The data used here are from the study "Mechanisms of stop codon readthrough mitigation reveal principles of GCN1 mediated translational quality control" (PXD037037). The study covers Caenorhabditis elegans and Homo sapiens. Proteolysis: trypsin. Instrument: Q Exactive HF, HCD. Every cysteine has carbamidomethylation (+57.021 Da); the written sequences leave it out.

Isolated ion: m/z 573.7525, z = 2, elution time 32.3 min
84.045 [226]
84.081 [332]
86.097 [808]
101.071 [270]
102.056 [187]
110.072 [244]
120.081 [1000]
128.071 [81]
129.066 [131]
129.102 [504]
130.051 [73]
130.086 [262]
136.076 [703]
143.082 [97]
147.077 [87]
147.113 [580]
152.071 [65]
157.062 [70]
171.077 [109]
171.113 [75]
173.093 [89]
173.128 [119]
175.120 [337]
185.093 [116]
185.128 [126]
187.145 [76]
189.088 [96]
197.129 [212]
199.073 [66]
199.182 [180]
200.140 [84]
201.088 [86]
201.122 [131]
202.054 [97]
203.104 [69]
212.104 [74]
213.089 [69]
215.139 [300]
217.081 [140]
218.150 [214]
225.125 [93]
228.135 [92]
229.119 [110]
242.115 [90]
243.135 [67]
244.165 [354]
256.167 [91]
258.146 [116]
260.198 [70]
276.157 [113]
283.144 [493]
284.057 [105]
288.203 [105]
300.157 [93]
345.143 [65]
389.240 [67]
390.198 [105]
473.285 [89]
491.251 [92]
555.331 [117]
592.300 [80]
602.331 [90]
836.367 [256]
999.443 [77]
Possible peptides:
1) FYDETTGDAK - 99%
Modified residues: none
Formula: C50H71N11O20
Share of listed intensity explained: 46%
Bonds covered: 7 of 9
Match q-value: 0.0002
Taxon: Caenorhabditis elegans
Observed mass: 1145.490 Da
Residues whose order the peaks leave open: D3-E4, G7-D8
Annotation:
m/z 147.11: y1+
m/z 218.15: y2+
m/z 390.20: y4+
m/z 491.25: y5+
m/z 592.30: y6+
m/z 836.37: y8+
m/z 999.44: y9+
m/z 129.10: y1-H2O+
m/z 130.09: y1-NH3+
m/z 200.14: y2-H2O+
m/z 201.12: y2-NH3+
m/z 283.14: a2+
m/z 345.14: int TGDA
m/z 84.05: imm. E-H2O
m/z 84.08: imm. K-NH3
m/z 102.06: imm. E
m/z 120.08: imm. F
m/z 136.08: imm. Y